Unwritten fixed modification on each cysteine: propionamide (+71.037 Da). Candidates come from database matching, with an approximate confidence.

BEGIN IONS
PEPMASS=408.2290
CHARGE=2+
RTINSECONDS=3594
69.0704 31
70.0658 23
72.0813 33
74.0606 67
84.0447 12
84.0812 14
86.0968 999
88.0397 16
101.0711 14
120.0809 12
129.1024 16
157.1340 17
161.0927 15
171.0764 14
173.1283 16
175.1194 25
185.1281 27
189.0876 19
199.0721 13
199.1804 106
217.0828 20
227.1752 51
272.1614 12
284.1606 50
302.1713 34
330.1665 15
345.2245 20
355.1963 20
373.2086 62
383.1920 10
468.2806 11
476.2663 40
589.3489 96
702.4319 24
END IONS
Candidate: SELLEPK [tentative]
Precursor neutral mass: 814.443 Da
Peak identities:
86.0968,immonium L/I
199.1804,int LL-CO
373.2086,y_3
227.1752,int LL
302.1713,a_3
70.0658,immonium P
217.0828,b_2
355.1963,y_3-H2O
189.0876,a_2
129.1024,y_1-H2O
330.1665,b_3
84.0812,immonium K-NH3
199.0721,b_2-H2O
84.0447,immonium E-H2O
468.2806,y_4-H2O

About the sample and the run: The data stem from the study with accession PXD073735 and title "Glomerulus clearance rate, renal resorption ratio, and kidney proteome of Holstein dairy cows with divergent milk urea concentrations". This one is from Bos taurus. The sample: strain: German Holstein; material: kidney cortex and medulla; medium: total mixed ration, 15% crude protein. Digested with trypsin. Measured on Q Exactive HF.